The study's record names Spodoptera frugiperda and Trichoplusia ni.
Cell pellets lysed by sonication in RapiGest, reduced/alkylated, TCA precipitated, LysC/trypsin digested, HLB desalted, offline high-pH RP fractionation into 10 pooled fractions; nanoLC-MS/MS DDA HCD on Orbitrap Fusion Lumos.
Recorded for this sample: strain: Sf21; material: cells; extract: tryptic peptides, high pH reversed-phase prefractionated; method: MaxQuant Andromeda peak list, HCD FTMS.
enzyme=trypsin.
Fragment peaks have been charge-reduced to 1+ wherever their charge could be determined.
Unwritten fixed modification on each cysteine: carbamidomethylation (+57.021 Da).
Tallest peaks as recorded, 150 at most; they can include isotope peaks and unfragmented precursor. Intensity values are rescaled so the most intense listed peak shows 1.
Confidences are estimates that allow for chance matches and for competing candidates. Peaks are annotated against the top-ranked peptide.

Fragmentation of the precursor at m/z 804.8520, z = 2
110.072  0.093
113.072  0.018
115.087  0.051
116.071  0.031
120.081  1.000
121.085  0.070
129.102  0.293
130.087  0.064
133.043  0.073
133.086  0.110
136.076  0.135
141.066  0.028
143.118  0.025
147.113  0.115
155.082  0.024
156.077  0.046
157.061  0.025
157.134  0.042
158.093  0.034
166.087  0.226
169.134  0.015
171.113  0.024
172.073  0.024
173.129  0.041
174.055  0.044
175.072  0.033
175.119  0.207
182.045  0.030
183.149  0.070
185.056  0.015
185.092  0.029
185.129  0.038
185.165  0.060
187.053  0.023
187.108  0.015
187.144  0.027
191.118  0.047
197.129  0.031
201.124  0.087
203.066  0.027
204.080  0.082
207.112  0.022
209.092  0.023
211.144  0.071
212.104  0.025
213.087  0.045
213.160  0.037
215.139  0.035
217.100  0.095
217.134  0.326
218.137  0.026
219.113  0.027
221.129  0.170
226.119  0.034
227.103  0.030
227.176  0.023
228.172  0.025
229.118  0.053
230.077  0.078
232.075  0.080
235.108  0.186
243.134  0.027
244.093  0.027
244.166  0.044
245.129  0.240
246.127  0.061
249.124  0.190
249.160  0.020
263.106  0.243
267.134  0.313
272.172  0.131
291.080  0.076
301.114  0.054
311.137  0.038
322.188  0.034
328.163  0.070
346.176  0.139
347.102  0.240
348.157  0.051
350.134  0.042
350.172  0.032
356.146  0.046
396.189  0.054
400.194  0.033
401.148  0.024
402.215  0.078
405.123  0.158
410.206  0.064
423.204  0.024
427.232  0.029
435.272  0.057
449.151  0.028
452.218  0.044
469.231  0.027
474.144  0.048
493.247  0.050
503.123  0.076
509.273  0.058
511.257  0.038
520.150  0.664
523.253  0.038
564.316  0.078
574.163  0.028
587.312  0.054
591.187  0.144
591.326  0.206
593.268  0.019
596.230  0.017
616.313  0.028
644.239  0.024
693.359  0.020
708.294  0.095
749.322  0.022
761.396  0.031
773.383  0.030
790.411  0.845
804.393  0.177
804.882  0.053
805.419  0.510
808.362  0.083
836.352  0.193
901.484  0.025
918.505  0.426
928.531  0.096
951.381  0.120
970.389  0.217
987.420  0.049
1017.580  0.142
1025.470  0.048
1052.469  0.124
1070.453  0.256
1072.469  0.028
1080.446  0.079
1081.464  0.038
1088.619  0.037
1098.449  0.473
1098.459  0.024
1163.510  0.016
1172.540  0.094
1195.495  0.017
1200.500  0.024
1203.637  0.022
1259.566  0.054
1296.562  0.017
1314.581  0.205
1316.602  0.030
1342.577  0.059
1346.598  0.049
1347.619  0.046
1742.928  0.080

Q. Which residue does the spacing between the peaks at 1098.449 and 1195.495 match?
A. That is a gap of 97.046, so it matches proline (P) (residue mass 97.053).

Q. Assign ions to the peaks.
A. 166.087 (y1 +F) | 267.134 (y2 +T) | 511.257 (y4 +PF) | 1025.470 (y8) | 1172.540 (y9 +F) | 1259.566 (y10 +S) | 1346.598 (y11 +S) | 263.106 (b2 +FD) | 350.134 (b3 +S) | 970.389 (b8) | 1098.449 (b9 +Q) | 1195.495 (b10 +P) | 1342.577 (b11 +F) | 249.124 (y2-H2O) | 396.189 (y3-H2O) | 493.247 (y4-H2O) | 1080.446 (b9-H2O) | 235.108 (a2) | 1070.453 (a9) | 1314.581 (a11) | 328.163 (internal-PFT-H2O) | 346.176 (internal-PFT) | 400.194 (internal-RDQ) | 120.081 (imm. F) | 121.085 (imm. F isotope)

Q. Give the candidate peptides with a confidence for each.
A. FDSSFDRDQPFTF - firm